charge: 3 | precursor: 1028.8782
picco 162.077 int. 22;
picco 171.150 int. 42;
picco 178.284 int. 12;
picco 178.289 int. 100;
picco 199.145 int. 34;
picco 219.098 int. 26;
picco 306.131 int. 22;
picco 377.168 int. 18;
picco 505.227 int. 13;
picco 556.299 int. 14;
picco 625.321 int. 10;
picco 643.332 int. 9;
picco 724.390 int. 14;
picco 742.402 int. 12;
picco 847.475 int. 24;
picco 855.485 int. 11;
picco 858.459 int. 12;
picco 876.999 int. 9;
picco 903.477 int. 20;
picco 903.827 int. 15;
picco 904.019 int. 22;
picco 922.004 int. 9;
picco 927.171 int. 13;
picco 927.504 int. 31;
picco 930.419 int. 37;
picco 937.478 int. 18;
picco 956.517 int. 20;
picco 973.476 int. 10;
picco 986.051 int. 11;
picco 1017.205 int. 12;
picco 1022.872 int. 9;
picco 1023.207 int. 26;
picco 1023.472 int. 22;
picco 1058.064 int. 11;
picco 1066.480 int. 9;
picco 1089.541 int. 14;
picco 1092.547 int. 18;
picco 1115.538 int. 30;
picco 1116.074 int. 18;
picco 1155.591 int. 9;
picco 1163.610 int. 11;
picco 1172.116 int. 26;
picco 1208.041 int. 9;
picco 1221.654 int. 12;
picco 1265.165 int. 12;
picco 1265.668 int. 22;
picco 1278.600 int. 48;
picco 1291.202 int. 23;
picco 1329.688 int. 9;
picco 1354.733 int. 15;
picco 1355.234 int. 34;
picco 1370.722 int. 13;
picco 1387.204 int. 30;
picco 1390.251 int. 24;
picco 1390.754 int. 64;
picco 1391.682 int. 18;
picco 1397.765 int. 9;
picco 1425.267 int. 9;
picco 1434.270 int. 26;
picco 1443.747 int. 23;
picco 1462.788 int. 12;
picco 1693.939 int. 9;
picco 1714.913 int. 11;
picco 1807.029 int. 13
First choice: VVIDESVIDGQSKPLLIYGKPEAQQASGE(+14.02) 0.90
Modified residues: methylation on E29; Molecular formula: C136H222N34O47; Theoretical neutral mass: 3083.6027 Da; Precursor mass error: +3.3 ppm; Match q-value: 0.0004; From protein: ATP-dependent Clp protease ATP-binding subunit ClpX (clpX, P0A6H3); Taxon: Escherichia coli; Neutral mass: 3083.613 Da
Labelled peaks:
y1 162.077
y2 219.098
y3 306.131
y4 377.168
y5 505.227
y9 930.419
y11 1115.538
y12 1278.600
y13 1391.682
y16 1714.913
y17^2 922.004
y20^2 1058.064
y22^2 1172.116
y23^2 1221.654
y24^2 1265.165
y25^2 1329.688
y26^2 1387.204
y27^2 1443.747
b2 199.145
b5 556.299
b6 643.332
b7 742.402
b8 855.485
b11 1155.591
b13 1370.722
b16 1693.939
b16^2 847.475
b17 1807.029
b17^2 904.019
b25^2 1354.733
b26^2 1390.251
y18-H2O^2 956.517
y22-NH3^2 1163.610
b6-H2O 625.321
b7-H2O 724.390
b27-NH3^2 1425.267
a2 171.150
prec-H2O^3 1022.872
prec-NH3^3 1023.207
y24^2 iso1 1265.668
b25^2 iso1 1355.234
b26^2 iso1 1390.754

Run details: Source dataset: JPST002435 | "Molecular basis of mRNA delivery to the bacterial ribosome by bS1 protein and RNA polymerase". This sample is of Escherichia coli origin. The protease used was trypsin. Which instrument and fragmentation? Orbitrap Fusion Lumos and HCD.